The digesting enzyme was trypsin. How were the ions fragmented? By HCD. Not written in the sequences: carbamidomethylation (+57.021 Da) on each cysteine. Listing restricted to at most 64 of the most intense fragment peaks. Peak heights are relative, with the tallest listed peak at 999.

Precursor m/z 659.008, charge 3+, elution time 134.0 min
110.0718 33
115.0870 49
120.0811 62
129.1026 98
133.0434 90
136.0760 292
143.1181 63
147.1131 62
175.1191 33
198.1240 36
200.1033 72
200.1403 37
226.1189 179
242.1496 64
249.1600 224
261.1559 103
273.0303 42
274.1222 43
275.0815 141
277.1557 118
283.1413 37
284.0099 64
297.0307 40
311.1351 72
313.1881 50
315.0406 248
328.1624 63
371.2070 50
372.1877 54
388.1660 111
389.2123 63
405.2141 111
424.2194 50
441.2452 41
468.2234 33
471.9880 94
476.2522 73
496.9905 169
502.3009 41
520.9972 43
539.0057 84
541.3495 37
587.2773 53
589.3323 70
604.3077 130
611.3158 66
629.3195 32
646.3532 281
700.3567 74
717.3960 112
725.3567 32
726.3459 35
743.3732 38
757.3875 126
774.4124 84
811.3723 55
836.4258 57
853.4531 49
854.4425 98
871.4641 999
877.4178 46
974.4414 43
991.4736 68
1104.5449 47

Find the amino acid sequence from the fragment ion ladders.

The neutral mass is 1974.002 Da for the 3+ precursor at m/z 659.008.

y series, C-terminal end first, starting from the mass of water plus a proton (19.018):
y1 147.1131: +128.0953 = K
y2 261.1559: +114.0428 = N
y3 389.2123: +128.0564 = Q
y4 502.3009: +113.0886 = L/I
y5 589.3323: +87.0314 = S
y6 646.3532: +57.0209 = G
y7 774.4124: +128.0592 = Q
y8 871.4641: +97.0517 = P
Step from the last y ion to MH+: 1103.55 = a gap that this step does not resolve

b ladder as read from the N-terminus, with a proton (1.007) as the base:
b2 277.1557: +276.1484 = a gap that fits L/I + Y (order open)
b3 405.2141: +128.0584 = Q
b4 476.2522: +71.0381 = A
b5 604.3077: +128.0555 = Q
b6 717.3960: +113.0883 = L/I
b7 877.4178: +160.0218 = C(+57.02)
b8 991.4736: +114.0558 = N
b9 1104.5449: +113.0713 = L/I

So far the sequence reads [276.1484 Da]QAQLCNLPQGSLQNK, with masses in place of the unread parts. Leu and Ile weigh the same, so both are written L.

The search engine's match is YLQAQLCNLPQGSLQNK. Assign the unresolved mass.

- YL: calculated 276.147, observed 276.1484
Calculated mass 1973.999 Da; observed 1974.002 Da.

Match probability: 99%
Matched peaks:
129.1026 y1-H2O
133.0434 Imm-C(cam)
136.0760 Imm-Y
147.1131 y1
198.1240 PQ-CO internal
200.1033 QA internal
226.1189 PQ internal
242.1496 LQ internal
249.1600 a2
261.1559 y2
274.1222 LC internal
275.0815 CN internal
277.1557 b2
283.1413 PQG internal
313.1881 LQA internal
328.1624 QAQ internal
371.2070 y3-H2O
372.1877 y3-NH3
388.1660 LCN internal
389.2123 y3
405.2141 b3
441.2452 LQAQ internal
476.2522 b4
502.3009 y4
587.2773 b5-NH3
589.3323 y5
604.3077 b5
611.3158 PQGSLQ internal
629.3195 y6-NH3
646.3532 y6
717.3960 b6
757.3875 y7-NH3
774.4124 y7
853.4531 y8-H2O
854.4425 y8-NH3
871.4641 y8
877.4178 b7
974.4414 b8-NH3
991.4736 b8
1104.5449 b9